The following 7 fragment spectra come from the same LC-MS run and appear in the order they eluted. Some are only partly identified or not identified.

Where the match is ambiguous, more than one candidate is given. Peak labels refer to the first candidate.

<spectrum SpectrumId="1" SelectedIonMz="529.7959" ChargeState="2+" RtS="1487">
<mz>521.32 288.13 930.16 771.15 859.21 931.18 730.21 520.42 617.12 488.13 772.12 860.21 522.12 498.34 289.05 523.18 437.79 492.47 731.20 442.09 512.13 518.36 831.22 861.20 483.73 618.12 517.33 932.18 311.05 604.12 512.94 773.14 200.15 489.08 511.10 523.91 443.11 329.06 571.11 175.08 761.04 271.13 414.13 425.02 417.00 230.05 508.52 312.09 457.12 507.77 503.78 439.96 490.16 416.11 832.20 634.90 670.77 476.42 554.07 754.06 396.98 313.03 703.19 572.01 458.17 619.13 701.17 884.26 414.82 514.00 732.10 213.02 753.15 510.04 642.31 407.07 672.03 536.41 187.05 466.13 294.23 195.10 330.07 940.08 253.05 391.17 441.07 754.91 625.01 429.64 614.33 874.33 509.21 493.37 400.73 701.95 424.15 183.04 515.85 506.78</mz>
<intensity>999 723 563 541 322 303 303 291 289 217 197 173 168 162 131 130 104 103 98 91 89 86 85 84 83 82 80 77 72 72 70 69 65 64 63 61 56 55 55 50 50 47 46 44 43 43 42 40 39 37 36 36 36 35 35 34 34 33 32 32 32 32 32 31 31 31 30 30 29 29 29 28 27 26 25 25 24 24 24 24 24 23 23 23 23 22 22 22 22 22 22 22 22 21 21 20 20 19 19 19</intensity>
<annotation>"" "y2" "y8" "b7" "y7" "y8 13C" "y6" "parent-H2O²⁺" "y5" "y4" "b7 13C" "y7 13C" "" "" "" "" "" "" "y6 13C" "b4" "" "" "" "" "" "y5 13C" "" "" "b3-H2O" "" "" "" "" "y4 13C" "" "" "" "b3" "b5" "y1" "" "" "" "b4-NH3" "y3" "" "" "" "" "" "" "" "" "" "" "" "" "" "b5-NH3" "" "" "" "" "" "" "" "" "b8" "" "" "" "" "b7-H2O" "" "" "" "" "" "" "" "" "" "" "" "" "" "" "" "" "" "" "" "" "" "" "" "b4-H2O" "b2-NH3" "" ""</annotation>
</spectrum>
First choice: KAEIEAELR (high, 99%)
Monoisotopic mass: 1057.5768 Da | Precursor mass error: +0.4 ppm | Intensity explained: 52%

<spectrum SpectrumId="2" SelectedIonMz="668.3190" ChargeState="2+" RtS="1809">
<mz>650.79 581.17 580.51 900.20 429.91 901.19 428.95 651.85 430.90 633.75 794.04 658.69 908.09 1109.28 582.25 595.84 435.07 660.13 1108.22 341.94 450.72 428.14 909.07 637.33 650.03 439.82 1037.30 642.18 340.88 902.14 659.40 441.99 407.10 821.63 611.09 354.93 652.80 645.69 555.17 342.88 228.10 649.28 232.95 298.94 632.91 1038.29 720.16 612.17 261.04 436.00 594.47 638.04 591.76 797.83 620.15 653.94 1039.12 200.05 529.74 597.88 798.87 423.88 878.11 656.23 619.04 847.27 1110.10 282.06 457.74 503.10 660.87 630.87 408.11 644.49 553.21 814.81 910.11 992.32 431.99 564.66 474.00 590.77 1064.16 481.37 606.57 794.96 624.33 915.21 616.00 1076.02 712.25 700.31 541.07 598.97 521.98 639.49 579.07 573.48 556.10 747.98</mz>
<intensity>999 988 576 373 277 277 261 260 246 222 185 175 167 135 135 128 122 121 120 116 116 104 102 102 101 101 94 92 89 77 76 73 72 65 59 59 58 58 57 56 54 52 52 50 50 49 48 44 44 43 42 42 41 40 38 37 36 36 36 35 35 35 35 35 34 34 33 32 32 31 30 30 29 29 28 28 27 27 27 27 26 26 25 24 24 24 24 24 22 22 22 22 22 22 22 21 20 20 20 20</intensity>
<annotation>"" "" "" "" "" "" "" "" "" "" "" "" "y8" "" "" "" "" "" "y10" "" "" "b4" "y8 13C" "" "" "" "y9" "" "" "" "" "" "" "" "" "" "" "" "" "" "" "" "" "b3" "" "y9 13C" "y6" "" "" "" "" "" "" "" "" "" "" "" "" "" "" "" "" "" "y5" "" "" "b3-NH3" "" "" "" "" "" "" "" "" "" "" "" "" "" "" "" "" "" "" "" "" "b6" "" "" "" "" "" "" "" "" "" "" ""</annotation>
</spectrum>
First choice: NLAESTTDEDLK (fairly high, 90%)
Monoisotopic mass: 1334.6202 Da | Precursor mass error: +2.5 ppm | Intensity explained: 9%

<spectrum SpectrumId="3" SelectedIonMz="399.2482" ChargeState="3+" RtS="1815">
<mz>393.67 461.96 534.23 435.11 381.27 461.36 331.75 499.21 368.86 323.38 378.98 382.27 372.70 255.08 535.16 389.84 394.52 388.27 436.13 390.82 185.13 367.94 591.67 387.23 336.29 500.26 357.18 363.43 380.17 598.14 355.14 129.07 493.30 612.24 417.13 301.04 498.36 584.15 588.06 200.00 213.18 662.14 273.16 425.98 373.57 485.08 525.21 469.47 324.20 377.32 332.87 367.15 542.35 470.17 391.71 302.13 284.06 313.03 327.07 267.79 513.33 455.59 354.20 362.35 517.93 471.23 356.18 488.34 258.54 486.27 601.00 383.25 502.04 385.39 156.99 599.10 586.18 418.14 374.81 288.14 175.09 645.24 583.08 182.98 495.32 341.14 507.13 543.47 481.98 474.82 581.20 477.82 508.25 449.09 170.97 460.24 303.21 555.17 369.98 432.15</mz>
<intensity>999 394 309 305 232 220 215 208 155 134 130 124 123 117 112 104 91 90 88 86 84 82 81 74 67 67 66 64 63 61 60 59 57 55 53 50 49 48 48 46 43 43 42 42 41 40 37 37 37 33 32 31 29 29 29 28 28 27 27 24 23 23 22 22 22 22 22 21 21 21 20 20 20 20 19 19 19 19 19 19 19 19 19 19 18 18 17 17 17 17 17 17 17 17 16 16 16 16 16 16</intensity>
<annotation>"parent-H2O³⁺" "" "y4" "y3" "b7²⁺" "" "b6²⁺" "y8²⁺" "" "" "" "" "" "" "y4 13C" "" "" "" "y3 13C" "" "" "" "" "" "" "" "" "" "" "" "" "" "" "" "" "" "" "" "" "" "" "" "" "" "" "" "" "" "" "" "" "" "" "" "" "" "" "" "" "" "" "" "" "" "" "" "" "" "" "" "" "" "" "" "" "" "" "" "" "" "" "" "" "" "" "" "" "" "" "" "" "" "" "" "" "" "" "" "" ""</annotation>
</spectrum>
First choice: KAVIIHVPYR (fairly high, 95%)
Monoisotopic mass: 1194.7237 Da | Precursor mass error: -0.8 ppm | Intensity explained: 36%

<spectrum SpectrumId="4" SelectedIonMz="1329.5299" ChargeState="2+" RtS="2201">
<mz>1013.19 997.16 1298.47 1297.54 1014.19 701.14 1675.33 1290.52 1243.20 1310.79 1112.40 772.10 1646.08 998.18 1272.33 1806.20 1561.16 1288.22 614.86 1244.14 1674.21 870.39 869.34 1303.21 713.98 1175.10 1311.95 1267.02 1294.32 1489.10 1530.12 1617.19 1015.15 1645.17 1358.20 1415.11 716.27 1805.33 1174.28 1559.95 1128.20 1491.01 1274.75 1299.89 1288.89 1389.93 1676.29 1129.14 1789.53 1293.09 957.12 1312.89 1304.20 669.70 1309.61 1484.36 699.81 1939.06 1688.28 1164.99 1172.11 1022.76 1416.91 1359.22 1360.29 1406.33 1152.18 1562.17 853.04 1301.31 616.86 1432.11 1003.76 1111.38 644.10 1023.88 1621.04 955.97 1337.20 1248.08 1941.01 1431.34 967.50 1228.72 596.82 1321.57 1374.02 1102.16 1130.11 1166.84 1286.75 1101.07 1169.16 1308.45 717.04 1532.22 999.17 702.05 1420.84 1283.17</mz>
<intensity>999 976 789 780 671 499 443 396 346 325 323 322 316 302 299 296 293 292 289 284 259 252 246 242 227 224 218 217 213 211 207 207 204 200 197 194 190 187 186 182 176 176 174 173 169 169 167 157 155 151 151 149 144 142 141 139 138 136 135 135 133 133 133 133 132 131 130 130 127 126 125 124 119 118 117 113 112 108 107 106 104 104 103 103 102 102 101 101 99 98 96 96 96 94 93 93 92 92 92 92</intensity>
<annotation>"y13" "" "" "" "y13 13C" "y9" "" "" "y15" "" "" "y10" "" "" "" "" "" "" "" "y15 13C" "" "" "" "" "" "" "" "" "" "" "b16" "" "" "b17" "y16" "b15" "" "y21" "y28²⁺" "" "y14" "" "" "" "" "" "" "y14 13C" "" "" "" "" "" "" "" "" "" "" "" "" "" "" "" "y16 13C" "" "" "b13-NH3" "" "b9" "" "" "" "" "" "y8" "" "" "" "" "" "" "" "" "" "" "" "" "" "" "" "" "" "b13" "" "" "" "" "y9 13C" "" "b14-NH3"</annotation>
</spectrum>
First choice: M(+15.99)YQGGAGGDMGGAMDDDGPSAGGASGAGPK (medium, 80%); or MYQGGAGGDM(+15.99)GGAMDDDGPSAGGASGAGPK (very low, 5%)
The peaks do not settle the modification site.

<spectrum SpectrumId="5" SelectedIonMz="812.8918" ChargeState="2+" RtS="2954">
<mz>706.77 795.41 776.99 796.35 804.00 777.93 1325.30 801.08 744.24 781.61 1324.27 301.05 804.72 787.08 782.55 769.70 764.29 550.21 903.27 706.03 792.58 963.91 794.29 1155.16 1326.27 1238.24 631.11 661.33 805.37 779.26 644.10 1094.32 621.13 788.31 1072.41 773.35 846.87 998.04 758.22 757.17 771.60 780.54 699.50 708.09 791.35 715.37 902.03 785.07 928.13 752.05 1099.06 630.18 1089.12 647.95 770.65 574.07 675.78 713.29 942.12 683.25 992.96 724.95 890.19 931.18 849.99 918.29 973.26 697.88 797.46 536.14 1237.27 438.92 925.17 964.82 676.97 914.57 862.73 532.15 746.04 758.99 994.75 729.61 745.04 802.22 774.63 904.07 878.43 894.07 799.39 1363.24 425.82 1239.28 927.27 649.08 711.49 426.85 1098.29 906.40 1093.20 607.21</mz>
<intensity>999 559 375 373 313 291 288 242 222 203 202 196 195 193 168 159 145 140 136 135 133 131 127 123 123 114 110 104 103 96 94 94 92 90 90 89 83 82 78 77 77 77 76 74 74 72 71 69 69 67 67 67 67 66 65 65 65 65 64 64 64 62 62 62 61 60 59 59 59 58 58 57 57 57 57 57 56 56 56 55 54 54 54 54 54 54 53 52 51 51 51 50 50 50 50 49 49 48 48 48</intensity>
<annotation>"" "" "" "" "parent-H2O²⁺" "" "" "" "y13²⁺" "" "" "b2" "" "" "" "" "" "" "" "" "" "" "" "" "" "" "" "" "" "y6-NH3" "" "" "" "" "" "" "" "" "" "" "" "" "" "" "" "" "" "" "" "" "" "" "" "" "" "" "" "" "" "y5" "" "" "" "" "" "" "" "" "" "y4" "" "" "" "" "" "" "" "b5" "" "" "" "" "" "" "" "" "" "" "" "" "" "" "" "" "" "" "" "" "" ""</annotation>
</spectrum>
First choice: HYSSGPAELFFNQK (fairly high, 90%)
Monoisotopic mass: 1623.7682 Da | Precursor mass error: +0.5 ppm | Intensity explained: 9%

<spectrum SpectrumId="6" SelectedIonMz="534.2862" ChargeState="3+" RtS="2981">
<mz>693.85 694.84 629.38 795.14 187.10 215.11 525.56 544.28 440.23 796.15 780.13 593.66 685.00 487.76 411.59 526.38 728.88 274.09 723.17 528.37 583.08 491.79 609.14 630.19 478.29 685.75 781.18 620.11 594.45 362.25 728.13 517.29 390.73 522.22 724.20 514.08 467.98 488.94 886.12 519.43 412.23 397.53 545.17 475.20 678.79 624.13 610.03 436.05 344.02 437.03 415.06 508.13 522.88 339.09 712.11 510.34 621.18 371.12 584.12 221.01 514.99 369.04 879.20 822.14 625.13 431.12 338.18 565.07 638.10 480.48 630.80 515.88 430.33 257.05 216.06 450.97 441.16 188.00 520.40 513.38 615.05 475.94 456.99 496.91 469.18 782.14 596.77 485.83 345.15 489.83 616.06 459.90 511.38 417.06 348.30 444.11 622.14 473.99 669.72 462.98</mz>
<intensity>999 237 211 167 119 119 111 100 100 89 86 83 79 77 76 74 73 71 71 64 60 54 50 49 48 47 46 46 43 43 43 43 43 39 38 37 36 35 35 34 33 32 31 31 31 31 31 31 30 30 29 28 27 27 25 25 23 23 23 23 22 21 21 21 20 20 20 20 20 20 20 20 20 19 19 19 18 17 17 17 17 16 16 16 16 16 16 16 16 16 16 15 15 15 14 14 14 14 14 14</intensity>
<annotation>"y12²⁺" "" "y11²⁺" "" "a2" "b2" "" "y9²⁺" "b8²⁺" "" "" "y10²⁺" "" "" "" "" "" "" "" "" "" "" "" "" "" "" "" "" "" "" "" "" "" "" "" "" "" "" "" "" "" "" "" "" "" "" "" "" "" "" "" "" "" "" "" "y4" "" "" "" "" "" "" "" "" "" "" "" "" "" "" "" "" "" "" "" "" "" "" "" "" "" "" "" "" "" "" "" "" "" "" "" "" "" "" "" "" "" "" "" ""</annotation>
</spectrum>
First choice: TLEAVLNHVNTYAR (high, 99%)
Monoisotopic mass: 1599.8369 Da | Precursor mass error: -0.1 ppm | Intensity explained: 34%

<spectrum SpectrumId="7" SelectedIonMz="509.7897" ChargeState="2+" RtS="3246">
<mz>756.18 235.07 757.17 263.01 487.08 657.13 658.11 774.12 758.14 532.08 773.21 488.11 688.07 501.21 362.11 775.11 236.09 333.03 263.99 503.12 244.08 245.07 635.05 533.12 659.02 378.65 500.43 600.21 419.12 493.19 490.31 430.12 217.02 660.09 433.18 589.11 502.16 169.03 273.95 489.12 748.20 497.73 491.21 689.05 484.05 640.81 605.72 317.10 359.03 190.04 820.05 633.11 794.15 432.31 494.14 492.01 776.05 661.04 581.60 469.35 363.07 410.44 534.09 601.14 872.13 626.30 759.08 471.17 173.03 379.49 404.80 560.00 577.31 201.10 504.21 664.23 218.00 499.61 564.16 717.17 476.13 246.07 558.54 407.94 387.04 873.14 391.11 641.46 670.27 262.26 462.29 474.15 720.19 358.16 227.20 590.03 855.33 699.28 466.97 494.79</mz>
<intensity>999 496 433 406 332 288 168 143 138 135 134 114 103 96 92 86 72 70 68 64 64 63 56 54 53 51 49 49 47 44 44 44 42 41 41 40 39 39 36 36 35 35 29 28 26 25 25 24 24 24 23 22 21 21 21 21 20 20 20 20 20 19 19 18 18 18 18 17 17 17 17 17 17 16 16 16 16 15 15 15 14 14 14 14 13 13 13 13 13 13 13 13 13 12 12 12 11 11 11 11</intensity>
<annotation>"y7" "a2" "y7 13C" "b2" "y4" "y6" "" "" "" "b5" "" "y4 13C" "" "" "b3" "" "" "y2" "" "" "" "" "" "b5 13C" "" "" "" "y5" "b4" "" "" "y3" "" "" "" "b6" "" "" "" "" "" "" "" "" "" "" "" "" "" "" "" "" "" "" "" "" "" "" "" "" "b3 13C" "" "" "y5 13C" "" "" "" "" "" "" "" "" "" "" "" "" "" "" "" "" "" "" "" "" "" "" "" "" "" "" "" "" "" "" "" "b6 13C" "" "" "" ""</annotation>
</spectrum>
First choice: YVVGIGPWK (high, 99%)
Monoisotopic mass: 1017.5648 Da | Precursor mass error: +0.1 ppm | Intensity explained: 57%

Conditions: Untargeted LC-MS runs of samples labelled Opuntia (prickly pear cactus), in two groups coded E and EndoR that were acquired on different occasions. Proteolysis was carried out with trypsin. Fragmented using CID. Fragment m/z values are accurate only to about 0.5.